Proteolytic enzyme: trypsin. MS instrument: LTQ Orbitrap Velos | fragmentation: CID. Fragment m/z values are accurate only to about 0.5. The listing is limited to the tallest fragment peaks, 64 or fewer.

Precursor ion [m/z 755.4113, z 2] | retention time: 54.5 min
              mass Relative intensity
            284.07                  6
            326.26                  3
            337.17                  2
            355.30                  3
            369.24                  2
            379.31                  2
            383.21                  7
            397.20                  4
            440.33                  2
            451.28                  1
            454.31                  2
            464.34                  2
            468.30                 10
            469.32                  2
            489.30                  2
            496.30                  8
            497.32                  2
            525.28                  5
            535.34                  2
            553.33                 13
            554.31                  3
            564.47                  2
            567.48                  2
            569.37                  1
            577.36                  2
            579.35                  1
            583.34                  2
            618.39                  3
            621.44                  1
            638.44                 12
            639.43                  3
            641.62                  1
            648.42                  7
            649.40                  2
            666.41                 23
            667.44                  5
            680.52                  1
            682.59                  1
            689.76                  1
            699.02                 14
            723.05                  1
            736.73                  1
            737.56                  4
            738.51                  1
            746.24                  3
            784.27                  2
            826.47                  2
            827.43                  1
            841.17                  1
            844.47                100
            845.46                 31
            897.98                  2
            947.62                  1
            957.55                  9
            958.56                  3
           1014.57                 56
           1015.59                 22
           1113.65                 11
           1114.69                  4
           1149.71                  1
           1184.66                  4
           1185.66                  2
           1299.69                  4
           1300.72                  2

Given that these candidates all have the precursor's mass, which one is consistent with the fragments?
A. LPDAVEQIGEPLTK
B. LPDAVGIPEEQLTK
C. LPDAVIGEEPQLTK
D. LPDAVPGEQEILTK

(B)
Ion matches (b and y): 10 for A, 15 for B, 13 for C and 9 for D.

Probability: 99%
Matched peaks:
326.26  b3+
369.24  a4+
397.20  b4+
468.30  a5+
489.30  y4+
496.30  b5+
497.32  b5+ iso1
525.28  a6+
535.34  b6-H2O+
553.33  b6+
554.31  b6+ iso1
618.39  y5+
638.44  a7+
648.42  b7-H2O+
666.41  b7+
667.44  b7+ iso1
699.02  y13++
826.47  y7-H2O+
844.47  y7+
845.46  y7+ iso1
957.55  y8+
958.56  y8+ iso1
1014.57  y9+
1015.59  y9+ iso1
1113.65  y10+
1114.69  y10+ iso1
1184.66  y11+
1185.66  y11+ iso1
1299.69  y12+
1300.72  y12+ iso1